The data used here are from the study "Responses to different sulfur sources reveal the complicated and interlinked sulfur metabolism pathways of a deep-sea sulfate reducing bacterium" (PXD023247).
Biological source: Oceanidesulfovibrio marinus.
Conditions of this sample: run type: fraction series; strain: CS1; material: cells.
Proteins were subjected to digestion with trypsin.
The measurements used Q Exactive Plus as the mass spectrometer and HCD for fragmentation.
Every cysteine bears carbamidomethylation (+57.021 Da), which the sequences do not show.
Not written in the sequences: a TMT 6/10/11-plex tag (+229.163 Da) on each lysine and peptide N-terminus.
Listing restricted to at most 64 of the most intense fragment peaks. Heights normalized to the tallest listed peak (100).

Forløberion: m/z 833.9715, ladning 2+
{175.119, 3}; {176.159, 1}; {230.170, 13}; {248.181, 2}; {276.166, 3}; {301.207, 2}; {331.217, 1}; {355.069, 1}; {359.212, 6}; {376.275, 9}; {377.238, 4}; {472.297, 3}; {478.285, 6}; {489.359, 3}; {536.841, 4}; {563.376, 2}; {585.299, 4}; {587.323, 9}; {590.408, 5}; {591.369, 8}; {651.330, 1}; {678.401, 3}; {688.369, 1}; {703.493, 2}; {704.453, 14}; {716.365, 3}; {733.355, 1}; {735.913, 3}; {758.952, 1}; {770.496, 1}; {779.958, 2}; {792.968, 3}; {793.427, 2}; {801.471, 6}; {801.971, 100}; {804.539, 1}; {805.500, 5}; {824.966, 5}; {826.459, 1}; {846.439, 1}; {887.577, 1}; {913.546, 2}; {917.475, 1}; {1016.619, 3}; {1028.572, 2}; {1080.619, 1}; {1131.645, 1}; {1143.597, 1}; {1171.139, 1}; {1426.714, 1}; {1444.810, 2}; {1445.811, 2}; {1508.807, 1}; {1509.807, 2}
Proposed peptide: ELDEM(ox)TITLK
Reliability: 99%
Other possibilities: none
Share of listed intensity explained: 62%; Backbone bonds with an ion: 9 of 9; Measured neutral mass: 1665.928 Da
Peak labels: 230.170: cleaved tag | 331.217: a1 | 359.212: b1 | 376.275: y1 | 472.297: b2 | 489.359: y2 | 587.323: b3 | 590.408: y3 | 688.369: a4 | 703.493: y4 | 716.365: b4 | 801.971: prec-CH4SO²⁺ | 804.539: y5 | 824.966: prec-H2O²⁺ | 887.577: y6-CH4SO | 1016.619: y7-CH4SO | 1080.619: y7 | 1131.645: y8-CH4SO
Probably co-isolated: AVESVKPADDDELAGVGIVR [z=3] - 175.119: y1 | 913.546: y9 | 1028.572: y10 | 1143.597: y11 | 1426.714: y14